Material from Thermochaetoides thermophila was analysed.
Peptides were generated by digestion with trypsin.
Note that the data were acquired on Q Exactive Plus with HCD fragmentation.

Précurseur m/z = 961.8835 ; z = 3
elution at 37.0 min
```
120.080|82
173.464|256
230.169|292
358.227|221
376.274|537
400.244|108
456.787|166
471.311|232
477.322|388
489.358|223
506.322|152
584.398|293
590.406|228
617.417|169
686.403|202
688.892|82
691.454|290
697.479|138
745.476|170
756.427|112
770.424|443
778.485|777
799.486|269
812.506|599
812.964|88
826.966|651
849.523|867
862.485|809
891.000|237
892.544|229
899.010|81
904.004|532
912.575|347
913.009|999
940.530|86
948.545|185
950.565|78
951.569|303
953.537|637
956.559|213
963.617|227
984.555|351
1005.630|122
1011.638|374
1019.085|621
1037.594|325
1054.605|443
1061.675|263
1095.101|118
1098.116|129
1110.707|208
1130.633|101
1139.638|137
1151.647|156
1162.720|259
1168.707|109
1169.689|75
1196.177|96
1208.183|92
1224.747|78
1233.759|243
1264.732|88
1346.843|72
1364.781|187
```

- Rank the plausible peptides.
  (+229.16)-TLQNILVVGGFGASEYLFQQIK(+229.16), confident, 99%

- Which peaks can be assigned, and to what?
  376.274 (y1+), 1011.638 (b7+), 912.575 (b6+), 230.169 (intact tag), 799.486 (b5+), 892.544 (y5+), 489.358 (y2+), 1110.707 (b8+), 686.403 (b4+), 745.476 (y4+), 617.417 (y3+), 1005.630 (y6+), 120.080 (imm(F)), 1224.747 (b10+)

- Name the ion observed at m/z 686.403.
  For m/z 686.403, the assignment is b4+: the first 4 residues (TLQN), charge 1+.

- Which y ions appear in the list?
  y1, y2, y3, y4, y5 and y6.

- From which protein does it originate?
  Uncharacterized protein (CTHT_0014990, G0S1V7, Chaetomium thermophilum), residues 559 to 580.